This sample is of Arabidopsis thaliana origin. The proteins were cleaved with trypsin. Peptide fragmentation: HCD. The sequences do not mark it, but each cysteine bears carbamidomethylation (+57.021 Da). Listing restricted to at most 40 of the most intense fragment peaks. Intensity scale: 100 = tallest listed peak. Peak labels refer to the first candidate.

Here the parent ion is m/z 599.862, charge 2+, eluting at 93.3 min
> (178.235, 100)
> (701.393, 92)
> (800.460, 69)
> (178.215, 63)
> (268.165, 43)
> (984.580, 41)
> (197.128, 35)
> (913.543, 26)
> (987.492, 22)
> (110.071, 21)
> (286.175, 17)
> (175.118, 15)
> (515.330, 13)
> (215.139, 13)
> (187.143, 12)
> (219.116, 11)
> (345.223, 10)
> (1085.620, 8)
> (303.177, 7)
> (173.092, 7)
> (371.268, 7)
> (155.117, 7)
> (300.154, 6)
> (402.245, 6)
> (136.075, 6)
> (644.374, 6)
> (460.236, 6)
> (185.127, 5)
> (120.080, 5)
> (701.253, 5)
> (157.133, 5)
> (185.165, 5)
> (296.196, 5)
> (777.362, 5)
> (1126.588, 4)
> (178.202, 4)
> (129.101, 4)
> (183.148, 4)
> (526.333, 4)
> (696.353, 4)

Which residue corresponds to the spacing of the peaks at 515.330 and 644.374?
Here the gap is 129.044, a match for glutamate (E) with its residue mass of 129.043.

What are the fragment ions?
m/z 175.118: y1
m/z 303.177: y3
m/z 402.245: y4
m/z 515.330: y5
m/z 644.374: y6
m/z 701.393: y7
m/z 800.460: y8
m/z 913.543: y9
m/z 984.580: y10
m/z 1085.620: y11
m/z 215.139: b2
m/z 286.175: b3
m/z 197.128: b2-H2O
m/z 268.165: b3-H2O
m/z 187.143: a2
m/z 157.133: internal AL-CO
m/z 173.092: internal TA
m/z 185.127: internal AL
m/z 300.154: internal GEL

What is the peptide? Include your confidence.
1) LTALVGELVGAR, 99%

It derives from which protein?
Probable nucleolar protein 5-1 (NOP5-1, O04658), residues 284 to 295 (other genes whose proteins hold it: 8).

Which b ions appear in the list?
b2 and b3.